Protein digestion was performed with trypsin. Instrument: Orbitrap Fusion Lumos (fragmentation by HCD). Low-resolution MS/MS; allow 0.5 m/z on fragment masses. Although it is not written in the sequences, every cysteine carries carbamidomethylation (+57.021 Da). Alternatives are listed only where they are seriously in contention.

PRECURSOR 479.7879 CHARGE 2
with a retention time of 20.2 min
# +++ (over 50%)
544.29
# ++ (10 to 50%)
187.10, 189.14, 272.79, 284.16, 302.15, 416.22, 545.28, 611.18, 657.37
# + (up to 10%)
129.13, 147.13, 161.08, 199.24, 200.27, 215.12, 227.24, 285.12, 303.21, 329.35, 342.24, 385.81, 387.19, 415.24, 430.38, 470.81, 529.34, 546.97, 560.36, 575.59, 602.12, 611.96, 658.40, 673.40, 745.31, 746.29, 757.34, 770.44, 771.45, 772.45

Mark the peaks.
147.13 y1; 303.21 y2; 544.29 y5; 272.79 y5²⁺; 657.37 y6; 329.35 y6²⁺; 770.44 y7; 385.81 y7²⁺; 189.14 b2; 302.15 b3; 415.24 b4; 129.13 y1-H2O; 342.24 y3-H2O; 215.12 y4-H2O²⁺; 284.16 b3-H2O; 161.08 a2; 387.19 a4; 470.81 p-H2O²⁺; 545.28 y5 iso1; 658.40 y6 iso1; 771.45 y7 iso1

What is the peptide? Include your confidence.
TSILPSGRK - 0.99